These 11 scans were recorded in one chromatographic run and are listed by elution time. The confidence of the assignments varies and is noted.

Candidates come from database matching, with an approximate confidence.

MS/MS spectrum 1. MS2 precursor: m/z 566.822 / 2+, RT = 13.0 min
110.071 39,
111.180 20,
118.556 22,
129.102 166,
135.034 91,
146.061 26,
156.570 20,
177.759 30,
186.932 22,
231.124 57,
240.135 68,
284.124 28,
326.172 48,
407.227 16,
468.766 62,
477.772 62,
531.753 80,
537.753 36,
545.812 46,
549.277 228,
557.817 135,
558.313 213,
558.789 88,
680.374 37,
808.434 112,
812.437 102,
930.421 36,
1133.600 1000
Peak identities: no assignments
Leading candidate: unknown

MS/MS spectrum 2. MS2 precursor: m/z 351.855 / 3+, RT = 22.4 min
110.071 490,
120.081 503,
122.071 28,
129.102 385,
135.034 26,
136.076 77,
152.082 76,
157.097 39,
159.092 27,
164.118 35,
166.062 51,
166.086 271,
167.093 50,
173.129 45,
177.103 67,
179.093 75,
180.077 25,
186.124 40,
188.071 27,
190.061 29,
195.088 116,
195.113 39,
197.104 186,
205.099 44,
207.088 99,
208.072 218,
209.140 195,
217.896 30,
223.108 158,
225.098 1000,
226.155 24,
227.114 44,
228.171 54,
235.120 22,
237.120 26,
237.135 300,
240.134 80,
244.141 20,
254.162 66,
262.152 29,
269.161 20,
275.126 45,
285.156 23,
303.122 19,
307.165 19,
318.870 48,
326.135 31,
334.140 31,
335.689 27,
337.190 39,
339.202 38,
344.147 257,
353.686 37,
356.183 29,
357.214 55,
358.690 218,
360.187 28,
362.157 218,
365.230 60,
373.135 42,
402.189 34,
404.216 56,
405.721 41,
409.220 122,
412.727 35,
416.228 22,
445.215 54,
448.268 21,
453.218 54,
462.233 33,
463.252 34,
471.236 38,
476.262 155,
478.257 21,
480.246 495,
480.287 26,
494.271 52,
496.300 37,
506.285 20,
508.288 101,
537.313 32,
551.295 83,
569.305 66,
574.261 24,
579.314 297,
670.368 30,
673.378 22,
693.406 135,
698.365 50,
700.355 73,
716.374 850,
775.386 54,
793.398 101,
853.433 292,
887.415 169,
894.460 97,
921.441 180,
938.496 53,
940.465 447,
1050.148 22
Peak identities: 166.086 = y1 +F, 223.108 = y2 +G, 480.246 = y4 +KE, 579.314 = y5 +V, 716.374 = y6 +H, 358.690 = y6++, 853.433 = y7 +H, 940.465 = y8 +S, 416.228 = b7++, 205.099 = y2-H2O, 334.140 = y3-H2O, 462.233 = y4-H2O, 698.365 = y6-H2O, 173.129 = a2, 339.202 = internal VKE-H2O, 344.147 = internal SHH-H2O, 357.214 = internal VKE, 362.157 = internal SHH, 365.230 = internal HVK, 494.271 = internal HVKE, 110.071 = H immonium, 120.081 = F immonium
Leading candidate: ISHHVKEGF
Assignment confidence: 98%
Matched intensity: 45%
Bond coverage: 7 of 8
Residues the ladder does not order: K6-E7

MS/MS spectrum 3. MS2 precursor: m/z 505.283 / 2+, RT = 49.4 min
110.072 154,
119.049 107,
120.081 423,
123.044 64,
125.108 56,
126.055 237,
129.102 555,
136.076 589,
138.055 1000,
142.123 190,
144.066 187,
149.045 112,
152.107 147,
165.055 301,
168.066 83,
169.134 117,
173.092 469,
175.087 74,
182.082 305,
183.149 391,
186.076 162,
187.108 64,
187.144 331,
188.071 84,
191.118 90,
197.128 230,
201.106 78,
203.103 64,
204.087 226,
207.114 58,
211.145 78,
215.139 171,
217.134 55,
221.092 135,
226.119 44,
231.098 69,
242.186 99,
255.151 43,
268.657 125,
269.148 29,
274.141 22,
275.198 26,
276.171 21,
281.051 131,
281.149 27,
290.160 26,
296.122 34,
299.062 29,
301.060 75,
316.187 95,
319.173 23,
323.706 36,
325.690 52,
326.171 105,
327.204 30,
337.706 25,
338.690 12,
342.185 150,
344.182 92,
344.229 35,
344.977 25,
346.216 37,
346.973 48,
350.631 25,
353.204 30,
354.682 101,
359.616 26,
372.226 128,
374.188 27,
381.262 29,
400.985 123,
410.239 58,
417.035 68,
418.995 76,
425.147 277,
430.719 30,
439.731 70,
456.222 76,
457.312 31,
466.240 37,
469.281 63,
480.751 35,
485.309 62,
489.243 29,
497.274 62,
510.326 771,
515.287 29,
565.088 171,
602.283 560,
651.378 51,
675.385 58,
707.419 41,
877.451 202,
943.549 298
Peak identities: no assignments
Leading candidate: no confident match

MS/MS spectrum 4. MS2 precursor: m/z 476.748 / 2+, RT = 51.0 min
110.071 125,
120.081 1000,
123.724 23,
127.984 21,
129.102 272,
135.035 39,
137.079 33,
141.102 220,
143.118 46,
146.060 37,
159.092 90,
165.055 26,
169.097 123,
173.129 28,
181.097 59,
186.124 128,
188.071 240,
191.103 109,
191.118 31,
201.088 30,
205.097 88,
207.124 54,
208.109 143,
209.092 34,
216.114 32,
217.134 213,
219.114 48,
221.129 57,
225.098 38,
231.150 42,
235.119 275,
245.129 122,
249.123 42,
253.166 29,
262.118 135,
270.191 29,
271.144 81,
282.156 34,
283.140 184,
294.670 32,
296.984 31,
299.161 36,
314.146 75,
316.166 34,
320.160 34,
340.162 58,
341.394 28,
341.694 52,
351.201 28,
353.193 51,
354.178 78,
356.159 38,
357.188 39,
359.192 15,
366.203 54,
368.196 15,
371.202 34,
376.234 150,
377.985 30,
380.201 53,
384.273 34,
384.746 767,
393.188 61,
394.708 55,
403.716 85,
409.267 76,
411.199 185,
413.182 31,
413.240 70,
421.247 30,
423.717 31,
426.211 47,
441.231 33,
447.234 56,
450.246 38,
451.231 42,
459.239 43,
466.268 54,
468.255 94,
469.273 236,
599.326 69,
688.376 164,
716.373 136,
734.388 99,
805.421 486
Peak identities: no assignments
Leading candidate: unidentified

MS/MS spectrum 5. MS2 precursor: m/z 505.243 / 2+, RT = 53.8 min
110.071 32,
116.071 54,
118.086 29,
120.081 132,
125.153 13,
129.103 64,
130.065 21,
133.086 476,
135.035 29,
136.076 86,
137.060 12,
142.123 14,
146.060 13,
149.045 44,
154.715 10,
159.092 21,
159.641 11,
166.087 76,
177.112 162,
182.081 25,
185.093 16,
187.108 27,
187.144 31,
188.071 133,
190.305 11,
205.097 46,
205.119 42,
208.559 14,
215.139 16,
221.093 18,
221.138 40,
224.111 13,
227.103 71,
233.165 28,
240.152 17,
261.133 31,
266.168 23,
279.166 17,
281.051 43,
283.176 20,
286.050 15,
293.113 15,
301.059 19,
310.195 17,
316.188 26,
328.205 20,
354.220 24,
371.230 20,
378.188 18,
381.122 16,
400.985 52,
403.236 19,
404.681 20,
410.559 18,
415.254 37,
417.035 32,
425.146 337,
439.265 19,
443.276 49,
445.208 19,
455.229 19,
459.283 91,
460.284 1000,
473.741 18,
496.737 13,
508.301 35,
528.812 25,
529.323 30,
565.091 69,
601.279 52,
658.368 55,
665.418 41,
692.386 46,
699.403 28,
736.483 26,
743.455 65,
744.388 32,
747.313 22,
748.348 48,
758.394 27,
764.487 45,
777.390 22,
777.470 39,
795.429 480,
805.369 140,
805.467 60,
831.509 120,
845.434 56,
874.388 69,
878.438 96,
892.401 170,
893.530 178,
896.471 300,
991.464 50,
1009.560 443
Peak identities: 118.086 = y1 +V, 205.119 = y2 +S, 878.438 = y8, 601.279 = b5, 748.348 = b6 +F, 805.369 = b7 +G, 892.401 = b8 +S, 187.108 = y2-H2O, 874.388 = b8-H2O, 120.081 = F immonium
Leading candidate: MPRSEFGSV
Assignment confidence: 85%
Matched intensity: 12%
Bond coverage: 5 of 8
Residues the ladder does not order: P2-E5

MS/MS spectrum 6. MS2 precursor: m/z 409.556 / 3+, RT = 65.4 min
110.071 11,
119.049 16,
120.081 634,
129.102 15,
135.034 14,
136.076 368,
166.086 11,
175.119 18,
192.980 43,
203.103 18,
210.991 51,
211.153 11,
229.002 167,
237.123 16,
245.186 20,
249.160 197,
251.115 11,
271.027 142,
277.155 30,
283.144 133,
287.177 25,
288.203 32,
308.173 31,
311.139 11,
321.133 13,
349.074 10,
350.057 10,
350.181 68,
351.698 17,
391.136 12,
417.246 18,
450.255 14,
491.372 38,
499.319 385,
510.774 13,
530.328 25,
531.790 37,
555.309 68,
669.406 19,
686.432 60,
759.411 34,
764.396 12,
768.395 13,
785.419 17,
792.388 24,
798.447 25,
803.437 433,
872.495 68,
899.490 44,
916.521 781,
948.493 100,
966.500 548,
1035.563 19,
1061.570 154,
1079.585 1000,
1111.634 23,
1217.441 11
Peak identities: 288.203 = y2 +RL, 417.246 = y3 +E, 530.328 = y4 +L, 686.432 = y5 +R, 916.521 = y7 +TE, 1079.585 = y8 +Y, 311.139 = b2 +FY, 669.406 = y5-NH3, 798.447 = y6-NH3, 899.490 = y7-NH3, 450.255 = y7-NH3++, 1061.570 = y8-H2O, 283.144 = a2, 120.081 = F immonium, 136.076 = Y immonium
Leading candidate: FYTERLERL
Assignment confidence: 98%
Matched intensity: 54%
Bond coverage: 6 of 8
Residues the ladder does not order: T3-E4, R8-L9

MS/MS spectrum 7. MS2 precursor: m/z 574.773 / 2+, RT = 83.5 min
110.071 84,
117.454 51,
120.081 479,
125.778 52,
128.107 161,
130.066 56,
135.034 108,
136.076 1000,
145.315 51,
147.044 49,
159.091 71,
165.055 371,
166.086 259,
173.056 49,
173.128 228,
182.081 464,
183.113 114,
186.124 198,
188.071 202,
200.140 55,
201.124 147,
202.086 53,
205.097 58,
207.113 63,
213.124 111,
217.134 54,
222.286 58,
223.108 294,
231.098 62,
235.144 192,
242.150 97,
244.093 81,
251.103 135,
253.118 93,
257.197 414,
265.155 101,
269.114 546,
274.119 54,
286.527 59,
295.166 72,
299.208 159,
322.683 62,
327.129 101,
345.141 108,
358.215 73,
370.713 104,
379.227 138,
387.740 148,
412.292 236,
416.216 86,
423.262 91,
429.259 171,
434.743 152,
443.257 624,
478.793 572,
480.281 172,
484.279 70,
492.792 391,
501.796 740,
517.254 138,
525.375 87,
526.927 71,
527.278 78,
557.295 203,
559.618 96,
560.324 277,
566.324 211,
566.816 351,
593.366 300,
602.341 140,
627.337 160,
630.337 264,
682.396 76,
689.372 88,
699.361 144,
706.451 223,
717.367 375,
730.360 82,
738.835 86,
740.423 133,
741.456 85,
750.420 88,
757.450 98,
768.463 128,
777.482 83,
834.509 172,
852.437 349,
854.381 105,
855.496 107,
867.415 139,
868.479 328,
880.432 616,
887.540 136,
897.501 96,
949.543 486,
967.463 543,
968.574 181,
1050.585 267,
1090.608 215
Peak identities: 182.081 = y1 +Y, 269.114 = y2 +S, 517.254 = b4, 630.337 = b5 +L, 717.367 = b6 +S, 880.432 = b7 +Y, 967.463 = b8 +S, 251.103 = y2-H2O, 699.361 = b6-H2O, 602.341 = a5, 689.372 = a6, 852.437 = a7, 136.076 = Y immonium, 159.091 = W immonium
Leading candidate: SRSWLSYSY
Assignment confidence: 95%
Matched intensity: 26%
Bond coverage: 5 of 8
Residues the ladder does not order: S1-W4
Another precursor seems to contribute: VTDGAILGKLY, 2+, precursor 575.33. Ions: 201.124 = b2, 295.166 = y2, 423.262 = y3, 480.281 = y4, 557.295 = b6, 593.366 = y5, 706.451 = y6, 834.509 = y8, 855.496 = b9, 949.543 = y9, 968.574 = b10, 1050.585 = y10

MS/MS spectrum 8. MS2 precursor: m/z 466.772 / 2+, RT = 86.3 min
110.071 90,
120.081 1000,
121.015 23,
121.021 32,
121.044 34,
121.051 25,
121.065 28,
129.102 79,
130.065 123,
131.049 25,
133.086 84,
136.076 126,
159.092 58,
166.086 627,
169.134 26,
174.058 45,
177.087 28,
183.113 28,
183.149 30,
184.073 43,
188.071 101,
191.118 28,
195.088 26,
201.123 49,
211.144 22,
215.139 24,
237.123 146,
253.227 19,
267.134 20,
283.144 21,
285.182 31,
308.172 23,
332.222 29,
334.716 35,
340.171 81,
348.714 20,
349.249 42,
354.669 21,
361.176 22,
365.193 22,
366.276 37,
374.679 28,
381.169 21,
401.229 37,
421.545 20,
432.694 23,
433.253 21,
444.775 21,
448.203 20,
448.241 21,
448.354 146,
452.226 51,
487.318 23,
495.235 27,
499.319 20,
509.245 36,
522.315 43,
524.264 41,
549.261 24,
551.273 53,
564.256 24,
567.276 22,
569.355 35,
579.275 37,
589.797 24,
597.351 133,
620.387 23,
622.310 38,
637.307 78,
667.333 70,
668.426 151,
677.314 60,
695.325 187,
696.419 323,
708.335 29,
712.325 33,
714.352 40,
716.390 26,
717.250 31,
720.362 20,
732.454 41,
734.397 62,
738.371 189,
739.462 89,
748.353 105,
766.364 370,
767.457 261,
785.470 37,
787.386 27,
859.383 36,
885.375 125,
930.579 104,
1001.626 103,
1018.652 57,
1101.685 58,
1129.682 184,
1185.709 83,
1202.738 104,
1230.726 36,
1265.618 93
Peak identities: 166.086 = y1 +F, 237.123 = y2 +A, 785.470 = y7, 401.229 = b3 +FPR, 597.351 = b5 +PV, 696.419 = b6 +V, 348.714 = b6++, 767.457 = b7 +A, 569.355 = a5, 668.426 = a6, 739.462 = a7, 620.387 = internal PRPVVA, 120.081 = F immonium
Leading candidate: FPRPVVAF
Assignment confidence: 75%

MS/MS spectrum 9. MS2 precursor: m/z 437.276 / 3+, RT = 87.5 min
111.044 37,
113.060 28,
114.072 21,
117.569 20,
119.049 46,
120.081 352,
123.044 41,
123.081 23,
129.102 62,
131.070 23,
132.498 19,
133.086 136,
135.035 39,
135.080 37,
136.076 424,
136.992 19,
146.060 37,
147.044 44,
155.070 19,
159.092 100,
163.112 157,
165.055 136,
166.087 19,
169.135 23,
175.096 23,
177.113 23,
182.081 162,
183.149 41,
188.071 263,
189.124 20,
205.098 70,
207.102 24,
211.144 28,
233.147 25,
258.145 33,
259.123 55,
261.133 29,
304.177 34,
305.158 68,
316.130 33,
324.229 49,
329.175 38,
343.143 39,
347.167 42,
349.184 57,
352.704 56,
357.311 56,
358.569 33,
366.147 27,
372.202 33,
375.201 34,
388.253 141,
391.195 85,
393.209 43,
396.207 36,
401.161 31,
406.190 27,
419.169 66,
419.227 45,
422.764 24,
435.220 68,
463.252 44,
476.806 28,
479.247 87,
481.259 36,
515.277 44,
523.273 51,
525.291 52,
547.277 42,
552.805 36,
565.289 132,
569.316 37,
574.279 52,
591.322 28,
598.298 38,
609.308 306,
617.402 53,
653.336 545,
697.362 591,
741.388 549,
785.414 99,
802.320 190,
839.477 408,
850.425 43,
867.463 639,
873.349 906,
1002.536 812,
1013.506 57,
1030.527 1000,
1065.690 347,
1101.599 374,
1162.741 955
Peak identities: no assignments
Leading candidate: unknown

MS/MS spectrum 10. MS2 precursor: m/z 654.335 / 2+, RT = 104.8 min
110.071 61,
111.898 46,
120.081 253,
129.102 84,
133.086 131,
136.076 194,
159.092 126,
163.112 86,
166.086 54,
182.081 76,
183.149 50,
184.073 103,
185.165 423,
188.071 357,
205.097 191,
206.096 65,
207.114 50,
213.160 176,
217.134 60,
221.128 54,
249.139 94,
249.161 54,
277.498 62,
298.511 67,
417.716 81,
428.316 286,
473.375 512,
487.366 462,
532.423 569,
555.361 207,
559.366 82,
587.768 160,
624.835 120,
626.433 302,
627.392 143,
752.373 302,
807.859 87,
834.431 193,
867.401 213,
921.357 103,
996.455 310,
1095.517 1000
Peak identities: 205.097 = y1 +W, 752.373 = y5, 867.401 = y6 +D, 1095.517 = y8 +VE, 213.160 = b2 +IV, 185.165 = a2, 136.076 = Y immonium, 159.092 = W immonium
Leading candidate: IVVEDLRDYW
Assignment confidence: 98%
Matched intensity: 33%
Bond coverage: 4 of 9
Residues the ladder does not order: I1-V2, V3-E4, L6-Y9

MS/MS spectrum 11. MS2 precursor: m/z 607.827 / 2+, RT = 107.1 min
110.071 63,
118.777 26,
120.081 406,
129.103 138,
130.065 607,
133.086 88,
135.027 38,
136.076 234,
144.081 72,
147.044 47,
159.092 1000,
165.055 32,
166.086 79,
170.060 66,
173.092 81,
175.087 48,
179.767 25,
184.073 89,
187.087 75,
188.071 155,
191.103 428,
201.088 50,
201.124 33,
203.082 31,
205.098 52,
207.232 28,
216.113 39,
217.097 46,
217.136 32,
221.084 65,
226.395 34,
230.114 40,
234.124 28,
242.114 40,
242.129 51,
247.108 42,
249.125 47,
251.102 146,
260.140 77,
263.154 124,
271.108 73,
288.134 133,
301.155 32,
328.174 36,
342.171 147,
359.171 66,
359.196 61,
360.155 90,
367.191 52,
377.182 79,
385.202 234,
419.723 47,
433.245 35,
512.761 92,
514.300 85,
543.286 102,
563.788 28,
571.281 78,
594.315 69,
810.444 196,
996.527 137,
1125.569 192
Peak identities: no assignments
Leading candidate: unidentified

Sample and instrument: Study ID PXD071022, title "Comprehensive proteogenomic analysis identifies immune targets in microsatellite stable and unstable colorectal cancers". In terms of species, the sample is from Homo sapiens. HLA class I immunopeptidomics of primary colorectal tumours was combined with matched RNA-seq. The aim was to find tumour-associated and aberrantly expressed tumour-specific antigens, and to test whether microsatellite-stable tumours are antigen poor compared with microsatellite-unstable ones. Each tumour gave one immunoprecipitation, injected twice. Sample details: material: primary tumor tissue (colon); clinical group: colorectal adenocarcinoma; extract: HLA class I peptides (W6/32 immunoprecipitation). The peptides were analyzed without enzymatic digestion. The instrument in this experiment was Orbitrap Ascend.